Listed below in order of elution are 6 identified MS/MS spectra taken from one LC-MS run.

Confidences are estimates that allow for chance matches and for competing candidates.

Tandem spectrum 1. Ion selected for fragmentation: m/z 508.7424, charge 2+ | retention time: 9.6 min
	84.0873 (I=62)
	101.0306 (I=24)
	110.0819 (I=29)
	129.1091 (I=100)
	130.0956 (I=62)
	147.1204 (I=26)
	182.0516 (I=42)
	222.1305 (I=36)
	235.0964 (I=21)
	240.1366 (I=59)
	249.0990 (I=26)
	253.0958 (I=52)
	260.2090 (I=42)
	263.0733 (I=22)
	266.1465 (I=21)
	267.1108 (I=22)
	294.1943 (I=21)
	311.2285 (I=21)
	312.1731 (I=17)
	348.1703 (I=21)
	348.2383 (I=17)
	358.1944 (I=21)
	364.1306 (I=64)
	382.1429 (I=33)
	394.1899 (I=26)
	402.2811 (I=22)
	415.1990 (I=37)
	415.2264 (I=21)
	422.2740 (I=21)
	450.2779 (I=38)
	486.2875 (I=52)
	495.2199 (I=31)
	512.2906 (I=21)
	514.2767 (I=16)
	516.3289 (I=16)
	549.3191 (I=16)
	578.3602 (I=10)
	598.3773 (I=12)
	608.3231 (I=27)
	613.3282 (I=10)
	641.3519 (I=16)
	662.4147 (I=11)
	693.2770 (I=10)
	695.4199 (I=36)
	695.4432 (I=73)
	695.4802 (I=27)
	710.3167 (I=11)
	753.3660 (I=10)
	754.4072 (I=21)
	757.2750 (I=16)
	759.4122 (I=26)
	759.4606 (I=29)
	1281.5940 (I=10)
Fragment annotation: 263.0733 b2 | 312.1731 y5-H2O++ | 348.1703 a3 | 358.1944 y3-NH3 | 512.2906 y4 | 693.2770 b6-CH4SO | 754.4072 y6 | 757.2750 b6
ID: DM[+15.9949]LEHDLK
Probability correct: 0.90
Monoisotopic mass: 1015.4644 Da | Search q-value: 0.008 | Observed mass: 1015.470 Da

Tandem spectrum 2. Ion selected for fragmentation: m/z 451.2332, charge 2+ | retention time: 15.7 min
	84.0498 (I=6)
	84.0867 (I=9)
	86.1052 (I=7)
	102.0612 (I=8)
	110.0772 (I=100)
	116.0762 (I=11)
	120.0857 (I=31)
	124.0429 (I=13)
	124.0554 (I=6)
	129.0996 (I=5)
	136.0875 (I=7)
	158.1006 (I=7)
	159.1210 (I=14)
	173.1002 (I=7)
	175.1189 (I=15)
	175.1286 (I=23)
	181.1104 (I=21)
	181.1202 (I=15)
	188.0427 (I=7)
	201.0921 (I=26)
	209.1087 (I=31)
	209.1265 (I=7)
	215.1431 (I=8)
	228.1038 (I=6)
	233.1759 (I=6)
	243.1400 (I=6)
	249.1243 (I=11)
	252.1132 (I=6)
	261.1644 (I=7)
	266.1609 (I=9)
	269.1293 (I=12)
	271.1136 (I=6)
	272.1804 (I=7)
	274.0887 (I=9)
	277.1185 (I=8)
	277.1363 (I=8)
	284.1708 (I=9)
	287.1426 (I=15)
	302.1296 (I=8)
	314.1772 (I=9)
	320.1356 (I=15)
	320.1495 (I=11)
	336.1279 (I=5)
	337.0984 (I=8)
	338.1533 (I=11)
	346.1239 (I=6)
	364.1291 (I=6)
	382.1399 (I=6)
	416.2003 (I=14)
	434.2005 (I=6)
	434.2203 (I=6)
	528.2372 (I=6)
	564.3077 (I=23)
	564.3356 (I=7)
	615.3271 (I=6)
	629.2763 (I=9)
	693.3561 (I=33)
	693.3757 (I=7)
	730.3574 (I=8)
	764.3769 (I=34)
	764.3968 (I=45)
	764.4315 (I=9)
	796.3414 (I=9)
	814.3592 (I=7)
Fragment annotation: 175.1189 y1 | 181.1104 a2 | 209.1087 b2 | 287.1426 y2-NH3 | 314.1772 internal-AEI | 320.1356 b3-H2O | 338.1533 b3 | 434.2005 y3-NH3 | 564.3077 y4 | 693.3561 y5 | 764.3968 y6
ID: HAEIFER
Probability correct: 0.99
Monoisotopic mass: 900.4454 Da | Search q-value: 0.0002 | Observed mass: 900.452 Da

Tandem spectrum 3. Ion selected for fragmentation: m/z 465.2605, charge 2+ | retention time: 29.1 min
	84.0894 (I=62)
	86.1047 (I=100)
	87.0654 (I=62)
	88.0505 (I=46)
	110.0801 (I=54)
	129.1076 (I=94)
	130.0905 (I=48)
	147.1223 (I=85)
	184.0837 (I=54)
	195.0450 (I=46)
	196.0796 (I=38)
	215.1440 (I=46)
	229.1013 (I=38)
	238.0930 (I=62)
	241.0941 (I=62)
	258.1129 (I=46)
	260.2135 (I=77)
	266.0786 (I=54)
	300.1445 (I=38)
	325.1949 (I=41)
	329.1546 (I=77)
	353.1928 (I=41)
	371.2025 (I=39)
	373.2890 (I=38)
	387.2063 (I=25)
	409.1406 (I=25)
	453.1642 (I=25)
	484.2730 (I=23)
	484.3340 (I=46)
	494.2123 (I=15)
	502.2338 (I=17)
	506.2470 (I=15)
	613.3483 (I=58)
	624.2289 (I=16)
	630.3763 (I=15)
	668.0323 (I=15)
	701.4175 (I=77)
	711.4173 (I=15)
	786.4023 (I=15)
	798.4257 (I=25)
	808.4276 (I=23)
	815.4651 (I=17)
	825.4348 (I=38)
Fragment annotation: 130.0905 y1-NH3 | 229.1013 b2 | 373.2890 y3 | 613.3483 y5-NH3 | 630.3763 y5 | 701.4175 y6 | 798.4257 y7-NH3 | 815.4651 y7
ID: NNAQELLK
Probability correct: 0.99
Monoisotopic mass: 928.4978 Da | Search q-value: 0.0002 | Observed mass: 928.506 Da

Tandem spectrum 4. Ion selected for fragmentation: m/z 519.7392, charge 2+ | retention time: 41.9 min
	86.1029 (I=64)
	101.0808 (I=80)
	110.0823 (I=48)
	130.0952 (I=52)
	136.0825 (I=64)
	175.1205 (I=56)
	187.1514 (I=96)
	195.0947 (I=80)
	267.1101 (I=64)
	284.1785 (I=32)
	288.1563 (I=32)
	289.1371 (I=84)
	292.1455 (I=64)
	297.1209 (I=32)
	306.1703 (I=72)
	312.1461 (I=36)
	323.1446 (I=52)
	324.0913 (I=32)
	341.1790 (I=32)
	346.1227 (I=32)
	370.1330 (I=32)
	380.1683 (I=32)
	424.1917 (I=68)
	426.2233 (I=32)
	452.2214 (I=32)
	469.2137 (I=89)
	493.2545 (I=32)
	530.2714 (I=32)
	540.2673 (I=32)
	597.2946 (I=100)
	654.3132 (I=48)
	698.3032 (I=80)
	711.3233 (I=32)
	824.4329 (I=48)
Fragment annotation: 175.1205 y1 | 288.1563 y2-H2O | 289.1371 y2-NH3 | 306.1703 y2 | 323.1446 b3-H2O | 424.1917 b4-H2O | 469.2137 y3 | 540.2673 y4 | 597.2946 y5 | 698.3032 y6
ID: [-17.0265]-QTQTGAYMR
Probability correct: 0.99
Monoisotopic mass: 1037.4600 Da | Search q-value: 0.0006 | Observed mass: 1037.464 Da

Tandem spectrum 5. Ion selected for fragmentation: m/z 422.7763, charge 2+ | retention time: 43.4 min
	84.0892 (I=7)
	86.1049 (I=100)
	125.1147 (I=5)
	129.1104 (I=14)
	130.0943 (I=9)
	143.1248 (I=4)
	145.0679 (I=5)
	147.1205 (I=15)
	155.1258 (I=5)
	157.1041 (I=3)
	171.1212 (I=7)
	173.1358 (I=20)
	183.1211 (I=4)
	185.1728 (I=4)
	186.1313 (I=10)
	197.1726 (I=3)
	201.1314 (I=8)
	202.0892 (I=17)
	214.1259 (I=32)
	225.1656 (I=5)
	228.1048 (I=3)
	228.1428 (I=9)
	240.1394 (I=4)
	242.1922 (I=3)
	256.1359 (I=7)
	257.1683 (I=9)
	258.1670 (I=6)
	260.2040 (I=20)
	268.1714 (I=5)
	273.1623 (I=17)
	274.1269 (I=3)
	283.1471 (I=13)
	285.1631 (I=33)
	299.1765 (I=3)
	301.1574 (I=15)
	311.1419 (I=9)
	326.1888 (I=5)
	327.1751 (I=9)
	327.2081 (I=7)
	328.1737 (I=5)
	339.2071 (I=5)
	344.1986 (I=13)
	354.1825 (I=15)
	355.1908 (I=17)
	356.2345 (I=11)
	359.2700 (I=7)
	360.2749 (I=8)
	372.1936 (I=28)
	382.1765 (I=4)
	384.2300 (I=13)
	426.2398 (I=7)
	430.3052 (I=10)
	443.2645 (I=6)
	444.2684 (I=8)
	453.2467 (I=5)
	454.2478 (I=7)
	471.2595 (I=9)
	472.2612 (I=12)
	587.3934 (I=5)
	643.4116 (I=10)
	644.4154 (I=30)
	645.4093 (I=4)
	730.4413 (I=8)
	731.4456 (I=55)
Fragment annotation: 173.1358 a2 | 183.1211 b2-H2O | 201.1314 b2 | 240.1394 b3-H2O | 242.1922 y2-H2O | 260.2040 y2 | 359.2700 y3 | 430.3052 y4 | 643.4116 y7 | 644.4154 y7 isotope | 645.4093 y7 2nd isotope | 730.4413 y8 | 731.4456 y8 isotope
ID: LSGGVAVIK at M+1
Probability correct: 0.90
Monoisotopic mass: 842.5226 Da | Observed mass: 843.538 Da (M+1 peak)

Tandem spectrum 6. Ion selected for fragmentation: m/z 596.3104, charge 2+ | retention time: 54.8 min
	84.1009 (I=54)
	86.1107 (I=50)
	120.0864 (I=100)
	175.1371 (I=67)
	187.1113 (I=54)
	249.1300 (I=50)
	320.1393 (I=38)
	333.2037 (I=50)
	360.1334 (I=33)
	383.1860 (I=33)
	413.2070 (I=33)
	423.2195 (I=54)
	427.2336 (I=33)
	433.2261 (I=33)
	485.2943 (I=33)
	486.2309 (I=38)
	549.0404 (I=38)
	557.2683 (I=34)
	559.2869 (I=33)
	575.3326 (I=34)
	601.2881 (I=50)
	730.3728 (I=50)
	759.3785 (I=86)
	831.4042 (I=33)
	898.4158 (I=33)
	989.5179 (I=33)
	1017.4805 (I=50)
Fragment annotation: 249.1300 a2 | 433.2261 b3 | 575.3326 y5 | 730.3728 b6 | 759.3785 y7 | 1017.4805 b9
ID: FERPSLESAR
Probability correct: 0.90
Monoisotopic mass: 1190.6044 Da | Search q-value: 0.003 | Observed mass: 1190.606 Da

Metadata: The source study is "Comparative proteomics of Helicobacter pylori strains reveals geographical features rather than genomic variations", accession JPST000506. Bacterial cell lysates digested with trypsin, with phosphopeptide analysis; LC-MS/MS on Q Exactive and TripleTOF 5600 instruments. Sample conditions: organism: Helicobacter pylori. Proteolytic enzyme: trypsin.